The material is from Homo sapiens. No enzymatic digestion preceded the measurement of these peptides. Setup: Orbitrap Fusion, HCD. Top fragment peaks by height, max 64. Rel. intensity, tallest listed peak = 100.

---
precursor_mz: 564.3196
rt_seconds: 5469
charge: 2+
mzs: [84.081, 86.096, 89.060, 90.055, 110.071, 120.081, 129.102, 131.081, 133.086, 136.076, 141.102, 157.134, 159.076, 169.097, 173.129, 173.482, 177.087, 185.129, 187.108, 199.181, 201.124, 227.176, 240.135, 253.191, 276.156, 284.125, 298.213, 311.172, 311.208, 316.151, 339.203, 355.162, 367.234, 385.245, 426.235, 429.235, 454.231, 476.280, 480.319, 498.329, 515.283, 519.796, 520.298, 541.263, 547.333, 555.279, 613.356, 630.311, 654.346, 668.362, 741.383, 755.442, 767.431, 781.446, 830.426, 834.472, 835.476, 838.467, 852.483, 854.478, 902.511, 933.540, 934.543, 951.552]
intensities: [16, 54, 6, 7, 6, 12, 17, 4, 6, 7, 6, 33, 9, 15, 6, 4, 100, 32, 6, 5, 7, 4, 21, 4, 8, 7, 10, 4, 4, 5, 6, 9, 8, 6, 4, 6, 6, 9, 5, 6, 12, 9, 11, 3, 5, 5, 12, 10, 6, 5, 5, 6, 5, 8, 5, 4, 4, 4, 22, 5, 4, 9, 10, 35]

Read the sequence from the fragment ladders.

Precursor: m/z 564.3196; charge: 2+; neutral mass: 1126.625 Da.

From a start of water plus a proton (19.018), the y ions read from the C-terminal end:
y1 90.055: +71.037 = A
y2 177.087: +87.032 = S
y3 276.156: +99.069 = V
y? 515.283: +239.127 = a gap of unknown composition
y? 630.311: +115.028 = D
y? 830.426: +200.115 = a gap (could be L/I + S, or T + V, in either order)
Difference between MH+ and the last y ion: 297.21 = a gap of unknown composition

b ions, from the N-terminus, starting at a proton (1.007):
b2 185.129: +184.122 = a gap (could be A + L/I, in either order)
b3 298.213: +113.084 = L/I
b4 385.245: +87.032 = S
b5 498.329: +113.084 = L/I
b6 613.356: +115.027 = D
b8 781.446: +168.090 = a gap (could be A + P, in either order)
b9 852.483: +71.037 = A
b10 951.552: +99.069 = V
From the end of the b ladder to the whole peptide (MH+, less water): 158.07 = a gap (could be A + S, or G + T, in either order)

The steps fix [184.122]LSLD[168.090]AVSA, where a mass stands for residues that they leave open. Leu and Ile weigh the same, so both are written L.

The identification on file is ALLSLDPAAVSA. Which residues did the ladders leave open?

- AL: calculated 184.121, observed 184.122
- PA: calculated 168.090, observed 168.090
Total: 1126.623 Da calculated, 1126.625 Da from the precursor.

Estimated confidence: 99%
Explained peaks: immonium L/I (86.096), y(1) (90.055), internal-PA-CO (141.102), a(2) (157.134), y(2)-H2O (159.076), internal-PA (169.097), internal-LS-CO (173.129), y(2) (177.087), b(2) (185.129), internal-VS (187.108), internal-LL-CO (199.181), internal-LS (201.124), internal-LL (227.176), internal-PAA (240.135), y(3) (276.156), internal-DPA (284.125), b(3) (298.213), internal-SLD (316.151), internal-PAAV (339.203), internal-DPAA (355.162), b(4)-H2O (367.234), b(4) (385.245), internal-PAAVS (426.235), internal-LSLD (429.235), b(5)-H2O (480.319), b(5) (498.329), y(6) (515.283), b(6) (613.356), y(7) (630.311), b(8) (781.446), y(9) (830.426), b(9)-H2O (834.472), b(9)-H2O isotope (835.476), b(9) (852.483), b(10)-H2O (933.540), b(10)-H2O isotope (934.543), b(10) (951.552)